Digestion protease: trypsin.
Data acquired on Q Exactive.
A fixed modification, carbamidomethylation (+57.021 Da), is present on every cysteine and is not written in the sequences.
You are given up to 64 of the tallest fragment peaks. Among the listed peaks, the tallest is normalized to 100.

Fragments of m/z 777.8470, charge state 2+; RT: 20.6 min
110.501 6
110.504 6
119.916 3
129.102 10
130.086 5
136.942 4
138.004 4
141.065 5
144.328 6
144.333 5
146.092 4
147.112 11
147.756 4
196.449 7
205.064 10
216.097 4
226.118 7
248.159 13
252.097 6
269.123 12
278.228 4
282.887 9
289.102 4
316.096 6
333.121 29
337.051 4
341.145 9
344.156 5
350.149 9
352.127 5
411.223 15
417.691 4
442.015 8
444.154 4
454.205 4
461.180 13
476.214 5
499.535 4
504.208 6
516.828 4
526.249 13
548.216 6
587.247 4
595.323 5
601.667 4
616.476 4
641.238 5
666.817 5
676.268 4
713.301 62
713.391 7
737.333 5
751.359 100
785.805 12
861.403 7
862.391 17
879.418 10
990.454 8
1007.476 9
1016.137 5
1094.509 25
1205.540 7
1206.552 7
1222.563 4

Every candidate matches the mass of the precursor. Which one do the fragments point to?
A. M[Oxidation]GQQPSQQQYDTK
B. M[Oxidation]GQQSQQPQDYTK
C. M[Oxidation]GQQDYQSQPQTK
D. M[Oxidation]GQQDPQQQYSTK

M[Oxidation]GQQSQQPQDYTK, choice B.

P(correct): 99%
Labelled peaks: [(147.112, "y1"), (248.159, "y2"), (411.223, "y3"), (526.249, "y4"), (751.359, "y6"), (879.418, "y7"), (1007.476, "y8"), (1094.509, "y9"), (1222.563, "y10"), (205.064, "b2"), (333.121, "b3"), (461.180, "b4"), (548.216, "b5"), (676.268, "b6"), (129.102, "y1-H2O"), (130.086, "y1-NH3"), (861.403, "y7-H2O"), (862.391, "y7-NH3"), (990.454, "y8-NH3"), (1205.540, "y10-NH3"), (666.817, "y11-H2O(2+)"), (141.065, "b2-CH4SO"), (269.123, "b3-CH4SO"), (316.096, "b3-NH3"), (444.154, "b4-NH3"), (216.097, "int(QS)"), (226.118, "int(QP)"), (341.145, "int(PQD)"), (344.156, "int(QQS)"), (504.208, "int(PQDY)"), (1206.552, "y10-NH3 13C")]